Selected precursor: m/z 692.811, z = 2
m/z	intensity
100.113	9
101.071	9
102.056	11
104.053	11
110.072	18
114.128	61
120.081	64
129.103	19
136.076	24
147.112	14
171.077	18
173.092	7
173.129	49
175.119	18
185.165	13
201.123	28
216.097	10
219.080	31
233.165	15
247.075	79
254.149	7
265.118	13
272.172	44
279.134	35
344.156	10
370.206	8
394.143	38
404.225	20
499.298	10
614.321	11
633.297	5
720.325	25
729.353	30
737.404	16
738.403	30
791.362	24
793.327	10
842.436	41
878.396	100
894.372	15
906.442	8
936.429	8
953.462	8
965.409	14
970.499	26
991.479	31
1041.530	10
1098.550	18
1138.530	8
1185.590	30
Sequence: DMFISASNDGTAR
Match confidence: 99%
Other candidates: none in contention
Modifications: none | Molecular formula: C56H89N17O22S | Calculated mass: 1383.6089 Da | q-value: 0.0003 | From protein: Echinoderm microtubule-associated protein-like 6 (Eml6, Q5SQM0) | Protein positions: 1700-1712 | Organism: Mus musculus | Precursor neutral mass: 1383.607 Da
Identified fragments: 175.119 (y1+), 404.225 (y4+), 633.297 (y6+), 720.325 (y7+), 791.362 (y8+), 878.396 (y9+), 991.479 (y10+), 247.075 (b2+), 394.143 (b3+), 219.080 (a2+), 104.053 (Imm-M), 120.081 (Imm-F)

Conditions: Species: Mus musculus. Proteolytic enzyme: trypsin. MS/MS acquired on Q Exactive.